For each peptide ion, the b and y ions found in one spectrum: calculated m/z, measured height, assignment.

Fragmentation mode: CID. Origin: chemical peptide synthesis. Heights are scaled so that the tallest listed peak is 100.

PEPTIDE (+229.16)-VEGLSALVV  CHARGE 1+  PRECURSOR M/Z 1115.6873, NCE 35
329.24 = 1 = b1+
458.28 = 6 = b2+
515.30 = 4 = b3+
628.39 = 11 = b4+
715.42 = 13 = b5+
786.46 = 33 = b6+
787.46 = 4 = y8+
899.54 = 81 = b7+
998.61 = 100 = b8+

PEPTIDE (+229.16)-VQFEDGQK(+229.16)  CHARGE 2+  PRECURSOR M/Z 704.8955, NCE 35
329.24 = 15 = b1+
376.28 = 12 = y1+
457.30 = 15 = b2+
504.33 = 2 = y2+
561.36 = 100 = y3+
604.37 = 11 = b3+
676.38 = 16 = y4+
733.41 = 12 = b4+
805.43 = 9 = y5+
848.44 = 92 = b5+
905.46 = 3 = b6+
952.49 = 15 = y6+
1033.52 = 7 = b7+
1080.55 = 13 = y7+

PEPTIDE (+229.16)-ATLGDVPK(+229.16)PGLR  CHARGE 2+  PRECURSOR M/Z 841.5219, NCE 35
301.21 = 5 = b1+
402.26 = 7 = b2+
442.28 = 9 = y4+
448.80 = 1 = y6++
498.33 = 15 = y7++
515.34 = 6 = b3+
555.85 = 1 = y8++
572.36 = 3 = b4+
620.89 = 2 = b8++
640.90 = 1 = y10++
669.41 = 2 = b9++
687.39 = 100 = b5+
691.42 = 3 = y11++
754.47 = 5 = b11++
786.46 = 18 = b6+
799.54 = 4 = y5+
896.59 = 23 = y6+
995.66 = 79 = y7+
1110.68 = 2 = y8+
1167.70 = 10 = y9+
1240.77 = 9 = b8+
1280.79 = 5 = y10+
1381.84 = 5 = y11+
1507.92 = 3 = b11+

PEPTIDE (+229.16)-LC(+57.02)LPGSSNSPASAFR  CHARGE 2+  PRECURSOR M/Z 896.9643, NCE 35
343.25 = 13 = b1+
480.26 = 1 = y4+
503.28 = 41 = b2+
589.28 = 7 = y12++
616.37 = 33 = b3+
648.35 = 7 = y6+
713.42 = 1 = b4+
735.38 = 5 = y7+
770.44 = 3 = b5+
849.42 = 3 = y8+
857.48 = 5 = b6+
936.45 = 4 = y9+
944.51 = 3 = b7+
1023.49 = 4 = y10+
1058.55 = 5 = b8+
1080.51 = 6 = y11+
1145.58 = 9 = b9+
1177.56 = 100 = y12+
1290.64 = 12 = y13+
1313.67 = 3 = b11+
1400.70 = 2 = b12+
1450.67 = 19 = y14+
1471.74 = 3 = b13+
1618.81 = 4 = b14+